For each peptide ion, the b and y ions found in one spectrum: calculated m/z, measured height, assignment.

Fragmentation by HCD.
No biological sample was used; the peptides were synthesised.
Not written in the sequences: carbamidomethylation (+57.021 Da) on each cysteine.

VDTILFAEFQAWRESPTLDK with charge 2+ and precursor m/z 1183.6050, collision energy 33
147.113 16 y1
215.103 25 b2
262.140 26 y2
316.150 100 b3
375.224 18 y3
429.234 52 b4
476.271 4 y4
542.318 26 b5
573.324 46 y5
660.356 16 y6
689.387 12 b6
739.375 4 y12²⁺
760.424 5 b7
789.399 10 y7
789.409 10 b13²⁺
839.415 12 y14²⁺
912.949 14 y15²⁺
945.500 24 y8
969.491 17 y16²⁺
1076.557 12 y18²⁺
1131.579 20 y9
1202.616 25 y10
1330.675 22 y11
1477.743 26 y12
1606.786 11 y13
1677.823 16 y14
1824.891 4 y15

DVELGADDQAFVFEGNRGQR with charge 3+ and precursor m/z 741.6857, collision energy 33
175.119 10 y1
215.103 46 b2
303.178 1 y2
344.145 34 b3
344.186 2 y6²⁺
360.199 2 y3
457.229 2 b4
482.241 3 y8²⁺
514.251 2 b5
531.776 5 y9²⁺
605.310 8 y10²⁺
640.828 7 y11²⁺
687.365 5 y6
704.858 39 y12²⁺
762.371 29 y13²⁺
819.885 24 y14²⁺
855.403 18 y15²⁺
883.914 100 y16²⁺
940.456 38 y17²⁺
963.476 2 y8
1004.977 17 y18²⁺

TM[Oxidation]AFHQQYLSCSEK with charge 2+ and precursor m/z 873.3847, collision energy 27
320.127 48 b3
610.250 75 y5
640.290 86 y10²⁺
713.825 52 y11²⁺
723.334 63 y6
749.343 100 y12²⁺
822.861 39 y13²⁺
1014.456 52 y8
1136.519 62 b9
1142.515 84 y9
1279.574 98 y10